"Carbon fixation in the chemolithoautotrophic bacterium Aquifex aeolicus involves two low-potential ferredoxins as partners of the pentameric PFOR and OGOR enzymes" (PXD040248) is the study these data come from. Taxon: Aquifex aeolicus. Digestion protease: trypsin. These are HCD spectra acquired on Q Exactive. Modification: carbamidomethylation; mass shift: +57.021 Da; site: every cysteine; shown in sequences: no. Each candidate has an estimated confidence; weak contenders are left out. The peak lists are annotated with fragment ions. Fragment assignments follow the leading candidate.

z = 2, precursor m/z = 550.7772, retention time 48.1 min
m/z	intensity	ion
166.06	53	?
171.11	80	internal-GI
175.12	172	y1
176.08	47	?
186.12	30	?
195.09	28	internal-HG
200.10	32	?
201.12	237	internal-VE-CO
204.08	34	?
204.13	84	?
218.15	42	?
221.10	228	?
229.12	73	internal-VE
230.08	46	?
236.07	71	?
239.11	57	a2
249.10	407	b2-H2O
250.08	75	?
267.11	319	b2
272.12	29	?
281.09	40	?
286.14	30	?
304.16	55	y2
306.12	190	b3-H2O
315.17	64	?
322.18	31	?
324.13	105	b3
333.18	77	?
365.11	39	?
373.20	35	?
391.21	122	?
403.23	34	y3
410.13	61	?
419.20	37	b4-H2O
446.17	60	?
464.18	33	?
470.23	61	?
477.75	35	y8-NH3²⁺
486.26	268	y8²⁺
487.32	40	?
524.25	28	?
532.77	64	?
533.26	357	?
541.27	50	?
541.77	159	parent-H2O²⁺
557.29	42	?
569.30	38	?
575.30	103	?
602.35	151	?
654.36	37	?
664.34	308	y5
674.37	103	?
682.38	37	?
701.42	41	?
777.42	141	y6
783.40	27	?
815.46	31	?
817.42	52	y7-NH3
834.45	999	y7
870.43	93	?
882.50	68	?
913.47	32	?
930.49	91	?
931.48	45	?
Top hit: EHGINFVER
Confidence: very high
Chemical formula: C48H73N15O15
Precursor mass error: -1.1 ppm
Share of listed intensity explained: 56%
Bonds covered: 7 of 8
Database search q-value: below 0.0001
Protein match: Uncharacterized protein (aq_809, O66992)
Residues: 187-195
Protein's organism: Aquifex aeolicus
Precursor neutral mass: 1099.540 Da
Order not shown by the fragments: N5-F6